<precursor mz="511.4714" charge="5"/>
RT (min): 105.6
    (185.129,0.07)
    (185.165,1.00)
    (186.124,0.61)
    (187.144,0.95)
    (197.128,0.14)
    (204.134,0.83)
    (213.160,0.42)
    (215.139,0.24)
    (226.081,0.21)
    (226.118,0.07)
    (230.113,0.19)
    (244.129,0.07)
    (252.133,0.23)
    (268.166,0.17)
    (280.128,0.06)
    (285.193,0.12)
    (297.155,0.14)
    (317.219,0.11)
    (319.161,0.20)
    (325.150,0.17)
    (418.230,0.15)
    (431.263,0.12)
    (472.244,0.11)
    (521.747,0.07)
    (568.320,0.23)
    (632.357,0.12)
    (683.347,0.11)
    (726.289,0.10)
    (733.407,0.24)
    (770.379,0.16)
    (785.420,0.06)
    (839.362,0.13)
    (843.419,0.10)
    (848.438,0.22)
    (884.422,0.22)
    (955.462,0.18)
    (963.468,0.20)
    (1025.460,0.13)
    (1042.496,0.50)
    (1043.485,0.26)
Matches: {"(cam)-KVGGKEEITQVATISANSDHNIGK": "75%", "K(cam)VGGKEEITQVATISANSDHNIGK": "15%", "another sequence or form": "10%"}
These differ only in where the modification sits.
Protein: Chaperonin GroEL (groEL, P42383); Location: 136-159
Marked peaks for the leading candidate:
ion	m/z
IT-CO internal	187.144
y2	204.134
b1	186.124
y10	1042.496
IT internal	215.139
y5	568.320
y8	884.422
y9^3	319.161
TQ internal	230.113
y9	955.462
b2-NH3	268.166
y7	770.379
IT-H2O internal	197.128
y10-NH3	1025.460
b2	285.193
y4	431.263
y3	317.219
EITQ internal	472.244
y6	683.347
y10^2	521.747
b7	785.420

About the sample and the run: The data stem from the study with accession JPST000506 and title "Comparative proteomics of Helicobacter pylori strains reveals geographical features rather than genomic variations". Experimental condition: organism: Helicobacter pylori. Peptides were produced with trypsin as the protease.